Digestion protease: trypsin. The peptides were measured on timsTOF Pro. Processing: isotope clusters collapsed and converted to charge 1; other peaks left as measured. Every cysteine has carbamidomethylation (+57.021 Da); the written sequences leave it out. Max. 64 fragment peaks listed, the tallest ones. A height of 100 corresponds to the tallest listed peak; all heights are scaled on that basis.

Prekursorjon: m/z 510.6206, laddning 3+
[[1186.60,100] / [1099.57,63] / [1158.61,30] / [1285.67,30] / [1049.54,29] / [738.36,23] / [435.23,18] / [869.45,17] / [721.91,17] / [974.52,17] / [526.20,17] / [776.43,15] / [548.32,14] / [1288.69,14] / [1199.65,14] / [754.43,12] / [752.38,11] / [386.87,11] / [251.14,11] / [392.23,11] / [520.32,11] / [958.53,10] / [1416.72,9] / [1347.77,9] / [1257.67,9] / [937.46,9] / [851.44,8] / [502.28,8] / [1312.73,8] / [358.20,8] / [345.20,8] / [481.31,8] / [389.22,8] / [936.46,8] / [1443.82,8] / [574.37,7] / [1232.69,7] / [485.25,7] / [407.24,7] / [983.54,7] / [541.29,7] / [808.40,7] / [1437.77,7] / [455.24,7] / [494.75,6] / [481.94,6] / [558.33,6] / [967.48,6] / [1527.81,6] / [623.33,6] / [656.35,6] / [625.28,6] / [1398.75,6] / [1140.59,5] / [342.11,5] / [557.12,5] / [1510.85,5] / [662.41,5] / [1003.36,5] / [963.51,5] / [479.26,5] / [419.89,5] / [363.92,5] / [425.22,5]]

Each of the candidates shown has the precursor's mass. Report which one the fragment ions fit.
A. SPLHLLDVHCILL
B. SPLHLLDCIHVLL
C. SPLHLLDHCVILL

SPLHLLDCIHVLL (B). Matches (b and y ions) = 9 for A, 13 for B and 9 for C.

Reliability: firm
Peaks accounted for: a4 at 407.24, b4 at 435.23, int HLLD at 479.26, y4 at 481.31, int DCIH at 526.20, b5 at 548.32, int PLHLL at 574.37, y12^2+ at 721.91, y6 at 754.43, b7 at 776.43, y7-18 at 851.44, y7 at 869.45, b8 at 936.46, b8 isotope at 937.46, b9 at 1049.54, a10 at 1158.61, b10 at 1186.60, y10 at 1232.69, a11 at 1257.67, b11 at 1285.67, b12 at 1398.75